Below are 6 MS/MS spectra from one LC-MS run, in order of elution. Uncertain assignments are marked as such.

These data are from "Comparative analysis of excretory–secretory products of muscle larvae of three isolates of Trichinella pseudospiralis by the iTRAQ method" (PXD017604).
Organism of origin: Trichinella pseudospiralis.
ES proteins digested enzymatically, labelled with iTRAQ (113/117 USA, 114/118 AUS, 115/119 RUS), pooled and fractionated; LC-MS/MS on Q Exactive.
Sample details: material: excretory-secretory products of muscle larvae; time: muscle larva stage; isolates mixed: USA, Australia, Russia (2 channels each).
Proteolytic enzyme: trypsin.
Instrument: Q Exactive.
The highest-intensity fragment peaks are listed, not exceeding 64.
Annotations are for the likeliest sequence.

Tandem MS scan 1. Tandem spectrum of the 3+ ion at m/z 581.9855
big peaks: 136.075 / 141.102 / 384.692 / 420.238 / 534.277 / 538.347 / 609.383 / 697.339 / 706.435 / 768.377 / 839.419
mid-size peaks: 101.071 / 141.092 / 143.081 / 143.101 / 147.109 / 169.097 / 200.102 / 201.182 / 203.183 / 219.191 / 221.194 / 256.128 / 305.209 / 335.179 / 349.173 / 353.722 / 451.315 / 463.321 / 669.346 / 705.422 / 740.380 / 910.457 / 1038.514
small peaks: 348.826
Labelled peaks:
| m/z | ion |
|---|---|
| 101.07 | Imm-Q |
| 136.08 | Imm-Y |
| 141.10 | internal-PA-CO |
| 143.08 | internal-AA |
| 169.10 | internal-PA |
| 200.10 | internal-AQ |
| 256.13 | internal-PAS |
| 305.21 | intact tag |
| 353.72 | y4++ |
| 420.24 | b1 |
| 451.32 | y1 |
| 534.28 | b2 |
| 538.35 | y2 |
| 609.38 | y3 |
| 669.35 | a3 |
| 697.34 | b3 |
| 706.44 | y4 |
| 740.38 | a4 |
| 768.38 | b4 |
| 839.42 | b5 |
| 910.46 | b6 |
| 1038.51 | b7 |
Peptide: [+304.2054]-N[+0.9840]NYAAAQPASK[+304.2054]
Certainty: fairly high
Theoretical neutral mass: 1742.9413 Da | Error: -3.8 ppm | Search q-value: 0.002

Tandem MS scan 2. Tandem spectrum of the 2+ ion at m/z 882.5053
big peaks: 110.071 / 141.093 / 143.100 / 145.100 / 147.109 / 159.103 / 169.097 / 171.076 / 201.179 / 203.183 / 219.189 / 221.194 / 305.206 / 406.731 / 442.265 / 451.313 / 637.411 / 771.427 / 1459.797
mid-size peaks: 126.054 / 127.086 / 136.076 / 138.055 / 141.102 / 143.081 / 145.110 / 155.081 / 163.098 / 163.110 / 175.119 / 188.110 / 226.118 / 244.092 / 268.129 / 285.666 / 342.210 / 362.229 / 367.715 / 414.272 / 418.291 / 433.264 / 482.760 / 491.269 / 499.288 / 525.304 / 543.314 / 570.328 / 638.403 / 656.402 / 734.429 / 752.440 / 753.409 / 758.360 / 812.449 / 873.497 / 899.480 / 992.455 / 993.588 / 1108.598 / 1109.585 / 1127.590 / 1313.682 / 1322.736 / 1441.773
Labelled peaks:
| m/z | ion |
|---|---|
| 110.07 | Imm-H |
| 414.27 | a1 |
| 433.26 | y5++ |
| 442.27 | b1 |
| 451.31 | y1 |
| 525.30 | b2-H2O |
| 543.31 | b2 |
| 637.41 | y3 |
| 656.40 | b3 |
| 734.43 | y4-H2O |
| 752.44 | y4 |
| 753.41 | b4-H2O |
| 771.43 | b4 |
| 873.50 | precursor-H2O++ |
| 899.48 | b5 |
| 993.59 | y6 |
| 1108.60 | y7 |
| 1109.59 | b7-H2O |
| 1127.59 | b7 |
| 1313.68 | b9 |
| 1322.74 | y9 |
Peptide: [+304.2054]-HTLN[+0.9840]QIDSVK[+304.2054]
Certainty: high
Theoretical neutral mass: 1763.0039 Da | Error: -4.4 ppm | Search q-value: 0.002

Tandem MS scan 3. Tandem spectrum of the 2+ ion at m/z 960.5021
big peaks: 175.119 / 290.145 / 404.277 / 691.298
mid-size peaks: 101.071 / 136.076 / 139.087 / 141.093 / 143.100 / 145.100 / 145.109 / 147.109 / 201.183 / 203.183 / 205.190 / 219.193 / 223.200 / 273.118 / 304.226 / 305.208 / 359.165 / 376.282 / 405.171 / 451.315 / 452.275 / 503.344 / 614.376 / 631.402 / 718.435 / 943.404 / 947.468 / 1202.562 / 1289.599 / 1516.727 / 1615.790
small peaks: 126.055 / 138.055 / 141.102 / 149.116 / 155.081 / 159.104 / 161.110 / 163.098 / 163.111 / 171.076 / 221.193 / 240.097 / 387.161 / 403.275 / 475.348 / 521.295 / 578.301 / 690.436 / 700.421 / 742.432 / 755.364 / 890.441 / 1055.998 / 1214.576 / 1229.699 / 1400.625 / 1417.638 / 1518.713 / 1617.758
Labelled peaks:
| m/z | ion |
|---|---|
| 101.07 | Imm-Q |
| 175.12 | y1 |
| 273.12 | y2-NH3 |
| 290.15 | y2 |
| 376.28 | a1 |
| 387.16 | y3-H2O |
| 404.28 | b1 |
| 405.17 | y3 |
| 475.35 | a2 |
| 503.34 | b2 |
| 614.38 | b3-NH3 |
| 631.40 | b3 |
| 691.30 | y6 |
| 700.42 | b4-H2O |
| 718.44 | b4 |
| 1202.56 | y11 |
| 1229.70 | b9 |
| 1289.60 | y12 |
| 1400.63 | y13-NH3 |
| 1417.64 | y13 |
| 1516.73 | y14 |
Peptide: [+304.2054]-VVQSPVTVDGTQN[+0.9840]DR
Certainty: high
Theoretical neutral mass: 1918.9903 Da | Error: -0.3 ppm | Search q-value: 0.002

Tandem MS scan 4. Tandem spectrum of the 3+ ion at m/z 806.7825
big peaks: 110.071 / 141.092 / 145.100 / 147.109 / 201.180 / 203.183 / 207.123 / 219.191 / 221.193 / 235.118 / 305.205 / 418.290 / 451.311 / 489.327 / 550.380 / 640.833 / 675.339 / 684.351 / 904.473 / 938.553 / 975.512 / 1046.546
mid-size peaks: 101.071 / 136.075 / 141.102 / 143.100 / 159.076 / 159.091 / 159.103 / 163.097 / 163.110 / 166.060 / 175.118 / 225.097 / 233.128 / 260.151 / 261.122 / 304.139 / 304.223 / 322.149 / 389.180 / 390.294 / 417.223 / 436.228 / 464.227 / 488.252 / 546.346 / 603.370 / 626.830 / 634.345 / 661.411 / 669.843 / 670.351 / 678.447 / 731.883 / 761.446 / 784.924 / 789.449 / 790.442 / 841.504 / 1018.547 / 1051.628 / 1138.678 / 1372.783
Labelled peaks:
| m/z | ion |
|---|---|
| 101.07 | Imm-Q |
| 110.07 | Imm-H |
| 136.08 | Imm-Y |
| 159.09 | Imm-W |
| 207.12 | internal-PH-CO |
| 225.10 | internal-HS |
| 233.13 | internal-PY-CO |
| 235.12 | internal-PH |
| 261.12 | internal-PY |
| 304.14 | internal-PHS-H2O |
| 322.15 | internal-PHS |
| 389.18 | internal-PYQ |
| 390.29 | a1 |
| 418.29 | b1 |
| 451.31 | y1 |
| 489.33 | b2 |
| 546.35 | b3 |
| 550.38 | y2 |
| 603.37 | b4 |
| 640.83 | b10++ |
| 661.41 | y3-NH3 |
| 675.34 | b11-H2O++ |
| 678.45 | y3 |
| 684.35 | b11++ |
| 731.88 | b12-H2O++ |
| 789.45 | b5 |
| 841.50 | y4 |
| 904.47 | b6 |
| 938.55 | y5 |
| 975.51 | b7 |
| 1018.55 | a8 |
| 1046.55 | b8 |
| 1051.63 | y6 |
| 1138.68 | y7 |
| 1372.78 | y9 |
Peptide: [+304.2054]-IAGGWN[+0.9840]AAPHSLPYQVK[+304.2054]
Certainty: medium
Lower-ranked matches: [+304.2054]-IAGGWN[+0.9840]AAPHSIPYQVK[+304.2054] [very low]
Leucine and isoleucine cannot be told apart here.

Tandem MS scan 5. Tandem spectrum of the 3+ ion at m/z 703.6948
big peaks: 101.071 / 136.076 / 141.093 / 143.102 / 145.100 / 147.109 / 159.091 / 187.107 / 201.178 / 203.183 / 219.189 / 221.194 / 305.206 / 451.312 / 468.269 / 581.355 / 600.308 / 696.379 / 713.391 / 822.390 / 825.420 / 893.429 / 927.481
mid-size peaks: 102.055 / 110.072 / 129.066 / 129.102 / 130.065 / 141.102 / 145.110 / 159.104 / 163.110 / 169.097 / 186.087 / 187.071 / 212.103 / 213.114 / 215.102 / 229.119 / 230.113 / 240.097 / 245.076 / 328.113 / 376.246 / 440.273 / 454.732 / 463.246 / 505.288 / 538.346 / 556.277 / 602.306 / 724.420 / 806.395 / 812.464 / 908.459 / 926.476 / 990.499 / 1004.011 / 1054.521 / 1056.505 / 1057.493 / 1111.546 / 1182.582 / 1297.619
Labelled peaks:
| m/z | ion |
|---|---|
| 101.07 | Imm-Q |
| 102.06 | Imm-E |
| 129.07 | internal-GA |
| 136.08 | Imm-Y |
| 186.09 | internal-QG |
| 187.07 | internal-AN[+0.9840] |
| 187.11 | internal-N[+0.9840]V-CO |
| 212.10 | internal-TQ-H2O |
| 215.10 | internal-N[+0.9840]V |
| 230.11 | internal-TQ |
| 245.08 | internal-DE |
| 305.21 | intact tag |
| 440.27 | a1 |
| 451.31 | y1 |
| 468.27 | b1 |
| 581.36 | b2 |
| 600.31 | y2 |
| 696.38 | b3 |
| 713.39 | y3 |
| 812.46 | y4 |
| 825.42 | b4 |
| 908.46 | b5-H2O |
| 926.48 | b5 |
| 927.48 | y5 |
| 1054.52 | b6 |
| 1111.55 | b7 |
| 1182.58 | b8 |
| 1297.62 | b9 |
Peptide: [+304.2054]-YLDETQGAN[+0.9840]VIC[+45.9877]K[+304.2054]
Certainty: fairly high
Theoretical neutral mass: 2108.0743 Da | Error: -5.6 ppm

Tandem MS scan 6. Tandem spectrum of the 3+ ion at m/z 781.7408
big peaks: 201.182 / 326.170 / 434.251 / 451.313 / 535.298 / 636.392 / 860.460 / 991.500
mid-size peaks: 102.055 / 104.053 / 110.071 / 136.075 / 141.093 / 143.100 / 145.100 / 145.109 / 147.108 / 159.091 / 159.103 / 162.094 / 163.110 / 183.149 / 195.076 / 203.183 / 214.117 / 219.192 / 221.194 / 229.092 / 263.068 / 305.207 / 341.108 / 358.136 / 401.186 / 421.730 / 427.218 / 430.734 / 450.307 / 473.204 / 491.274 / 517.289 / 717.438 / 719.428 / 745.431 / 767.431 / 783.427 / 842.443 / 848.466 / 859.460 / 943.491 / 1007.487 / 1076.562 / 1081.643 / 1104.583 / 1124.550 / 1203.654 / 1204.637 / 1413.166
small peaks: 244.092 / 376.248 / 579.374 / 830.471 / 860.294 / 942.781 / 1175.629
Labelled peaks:
| m/z | ion |
|---|---|
| 102.06 | Imm-E |
| 104.05 | Imm-M |
| 214.12 | internal-VN |
| 229.09 | internal-NN |
| 244.09 | internal-NE |
| 326.17 | internal-PLD |
| 358.14 | internal-NNE |
| 427.22 | internal-TPLD |
| 434.25 | b1 |
| 451.31 | y1 |
| 517.29 | b2-H2O |
| 535.30 | b2 |
| 579.37 | y2 |
| 636.39 | y3 |
| 717.44 | a4 |
| 719.43 | y4-CH4SO |
| 745.43 | b4 |
| 783.43 | y4 |
| 842.44 | b5-H2O |
| 848.47 | y5-CH4SO |
| 860.46 | b5 |
| 991.50 | b6 |
| 1076.56 | y7-CH4SO |
| 1104.58 | b7 |
| 1175.63 | y8-CH4SO |
| 1203.65 | b8 |
Peptide: [+304.2054]-ETPLDMIVNNEM[+15.9949]GQK[+304.2054]
Certainty: fairly high
Theoretical neutral mass: 2342.2071 Da | Error: -2.8 ppm